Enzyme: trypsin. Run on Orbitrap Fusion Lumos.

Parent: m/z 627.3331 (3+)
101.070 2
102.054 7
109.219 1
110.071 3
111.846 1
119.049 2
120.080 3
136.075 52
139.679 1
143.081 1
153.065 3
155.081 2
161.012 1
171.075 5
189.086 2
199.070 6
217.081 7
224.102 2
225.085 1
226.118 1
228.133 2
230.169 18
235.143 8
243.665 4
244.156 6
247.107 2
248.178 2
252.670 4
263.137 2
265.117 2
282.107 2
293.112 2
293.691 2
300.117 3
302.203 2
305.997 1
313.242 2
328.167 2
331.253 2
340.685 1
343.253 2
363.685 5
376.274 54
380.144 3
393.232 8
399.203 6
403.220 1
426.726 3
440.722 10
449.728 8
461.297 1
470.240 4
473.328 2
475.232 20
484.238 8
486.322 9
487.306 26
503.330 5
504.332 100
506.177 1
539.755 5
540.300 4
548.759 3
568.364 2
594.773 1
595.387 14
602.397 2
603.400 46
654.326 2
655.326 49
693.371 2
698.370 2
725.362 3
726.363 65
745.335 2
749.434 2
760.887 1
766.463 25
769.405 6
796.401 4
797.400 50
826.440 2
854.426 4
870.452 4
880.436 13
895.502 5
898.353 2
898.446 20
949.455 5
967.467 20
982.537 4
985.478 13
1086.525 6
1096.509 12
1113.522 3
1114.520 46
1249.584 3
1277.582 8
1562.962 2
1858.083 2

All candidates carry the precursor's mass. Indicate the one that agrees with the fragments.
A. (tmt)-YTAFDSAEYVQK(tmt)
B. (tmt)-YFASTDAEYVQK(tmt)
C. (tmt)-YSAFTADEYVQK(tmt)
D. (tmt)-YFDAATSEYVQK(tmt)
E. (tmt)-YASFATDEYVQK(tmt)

Answer: D
Matched b and y ions per candidate: 11 for A, 13 for B, 13 for C, 17 for D and 14 for E.

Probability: 99%
Fragment ions:
376.274,y1
504.332,y2
252.670,y2^2+
603.400,y3
302.203,y3^2+
766.463,y4
895.502,y5
982.537,y6
393.232,b1
540.300,b2
655.326,b3
726.363,b4
797.400,b5
898.446,b6
985.478,b7
1114.520,b8
1277.582,b9
486.322,y2-H2O
487.306,y2-NH3
244.156,y2-NH3^2+
293.691,y3-NH3^2+
749.434,y4-NH3
880.436,b6-H2O
967.467,b7-H2O
1096.509,b8-H2O
698.370,a4
769.405,a5
870.452,a6
1086.525,a8
1249.584,a9
143.081,int(AA)
171.075,int(TS-H2O)
189.086,int(TS)
199.070,int(SE-H2O)
217.081,int(SE)
228.133,int(VQ)
235.143,int(YV-CO)
263.137,int(YV)
265.117,int(EY-CO)
293.112,int(EY)
380.144,int(SEY)
101.070,Q immonium
102.054,E immonium
120.080,F immonium
136.075,Y immonium
230.169,intact tag